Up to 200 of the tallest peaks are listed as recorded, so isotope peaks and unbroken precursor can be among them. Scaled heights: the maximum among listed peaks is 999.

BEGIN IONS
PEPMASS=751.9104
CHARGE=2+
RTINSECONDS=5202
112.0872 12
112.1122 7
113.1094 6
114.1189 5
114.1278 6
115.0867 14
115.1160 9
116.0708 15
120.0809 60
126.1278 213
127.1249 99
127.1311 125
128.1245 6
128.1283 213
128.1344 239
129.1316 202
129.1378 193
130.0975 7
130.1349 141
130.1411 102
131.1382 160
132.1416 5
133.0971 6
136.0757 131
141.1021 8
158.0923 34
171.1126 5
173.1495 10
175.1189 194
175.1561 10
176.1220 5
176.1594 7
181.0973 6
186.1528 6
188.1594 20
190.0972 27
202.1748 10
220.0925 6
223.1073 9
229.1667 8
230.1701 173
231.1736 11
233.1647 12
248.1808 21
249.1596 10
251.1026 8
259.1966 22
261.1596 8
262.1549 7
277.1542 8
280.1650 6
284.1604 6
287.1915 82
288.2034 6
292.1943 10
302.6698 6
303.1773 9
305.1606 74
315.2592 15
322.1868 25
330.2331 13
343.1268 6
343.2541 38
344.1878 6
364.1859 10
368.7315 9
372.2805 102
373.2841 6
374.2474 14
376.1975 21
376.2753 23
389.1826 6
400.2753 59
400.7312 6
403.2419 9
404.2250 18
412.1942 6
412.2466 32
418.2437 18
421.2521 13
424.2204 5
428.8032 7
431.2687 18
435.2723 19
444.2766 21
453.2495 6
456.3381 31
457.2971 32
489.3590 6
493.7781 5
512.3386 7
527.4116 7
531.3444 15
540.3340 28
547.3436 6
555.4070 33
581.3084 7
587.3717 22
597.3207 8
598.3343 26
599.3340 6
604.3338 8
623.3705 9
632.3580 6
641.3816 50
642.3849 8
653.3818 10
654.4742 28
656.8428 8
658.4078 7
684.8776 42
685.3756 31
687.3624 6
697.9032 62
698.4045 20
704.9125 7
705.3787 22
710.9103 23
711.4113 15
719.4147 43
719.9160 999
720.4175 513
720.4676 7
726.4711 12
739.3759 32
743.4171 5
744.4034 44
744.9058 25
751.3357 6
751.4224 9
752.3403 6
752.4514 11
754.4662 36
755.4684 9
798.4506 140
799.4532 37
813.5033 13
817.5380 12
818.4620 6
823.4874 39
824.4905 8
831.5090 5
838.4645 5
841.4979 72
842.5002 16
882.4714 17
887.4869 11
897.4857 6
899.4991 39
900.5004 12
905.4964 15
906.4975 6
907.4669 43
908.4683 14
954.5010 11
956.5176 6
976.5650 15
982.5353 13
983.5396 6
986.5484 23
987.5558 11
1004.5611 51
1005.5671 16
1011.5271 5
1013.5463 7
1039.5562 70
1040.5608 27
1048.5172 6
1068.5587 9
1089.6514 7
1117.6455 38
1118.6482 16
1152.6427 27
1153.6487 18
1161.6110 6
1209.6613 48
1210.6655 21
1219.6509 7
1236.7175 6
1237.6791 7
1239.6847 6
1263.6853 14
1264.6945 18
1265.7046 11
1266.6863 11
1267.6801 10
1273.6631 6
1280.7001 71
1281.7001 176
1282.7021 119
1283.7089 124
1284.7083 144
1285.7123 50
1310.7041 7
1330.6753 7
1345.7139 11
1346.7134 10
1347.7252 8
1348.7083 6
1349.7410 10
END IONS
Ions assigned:
175.12,y1
322.19,y2
435.27,y3
598.33,y4
798.45,y6
899.50,y7
287.19,b1
400.28,b2
457.30,b3
604.33,b4
705.38,b5
818.46,b6
905.50,b7
1068.56,b8
158.09,y1-NH3
305.16,y2-NH3
418.24,y3-NH3
581.31,y4-NH3
882.47,y7-NH3
982.54,y8-CH4SO
1039.56,y9-CH4SO
1152.64,y10-CH4SO
540.33,b4-CH4SO
641.38,b5-CH4SO
754.47,b6-CH4SO
841.50,b7-CH4SO
887.49,b7-H2O
1004.56,b8-CH4SO
1117.65,b9-CH4SO
1310.70,b10-H2O
259.20,a1
372.28,a2
1040.56,a8
719.92,precursor-CH4SO^2+
364.19,internal LSY
424.22,internal YLF
112.09,Imm-R-NH3
120.08,Imm-F
136.08,Imm-Y
230.17,intact tag
126.13,reporter ion
127.12,reporter ion
127.13,reporter ion
128.12,reporter ion
128.13,reporter ion
128.13,reporter ion
129.13,reporter ion
129.14,reporter ion
130.13,reporter ion
130.14,reporter ion
131.14,reporter ion
132.14,reporter ion iso1
176.12,y1 iso1
231.17,intact tag iso1
373.28,a2 iso1
599.33,y4 iso1
642.38,b5-CH4SO iso1
720.42,precursor-CH4SO^2+ iso1
755.47,b6-CH4SO iso1
799.45,y6 iso1
842.50,b7-CH4SO iso1
900.50,y7 iso1
906.50,b7 iso1
983.54,y8-CH4SO iso1
1005.57,b8-CH4SO iso1
1118.65,b9-CH4SO iso1
1153.65,y10-CH4SO iso1
Top candidate: [+229.1629]-GLGM[+15.9949]TLSYLFR
Est. probability: 99%
Modified residues: a TMT 6/10/11-plex tag on the N-terminus and oxidation on M4 | Theoretical neutral mass: 1501.8166 Da | Error: -6.9 ppm | Cleavages seen: 10 of 10 | Protein match: NADH dehydrogenase [ubiquinone] iron-sulfur protein 8, mitochondrial (NDUFS8, A0A9L0TR49) | Protein positions: 67-77 | Protein's organism: Equus caballus | Measured neutral mass: 1501.806 Da

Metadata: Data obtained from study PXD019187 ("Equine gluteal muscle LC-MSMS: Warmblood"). Species sampled: Equus caballus. Snap-frozen gluteal muscle in RIPA buffer; FASP trypsin digest; C18 desalting; TMT10 labelling, pooled; OFFGEL fractionation into 12 fractions; EASY-nLC 1200 C18 nano-LC; Q Exactive HF-X, top 20 HCD. The sample: strain: Warmblood; material: gluteus medius muscle; mixed groups: myofibrillar myopathy and control horses in one TMT10 set; extract: RIPA buffer protein extract, tryptic peptides. Digestion was done with trypsin.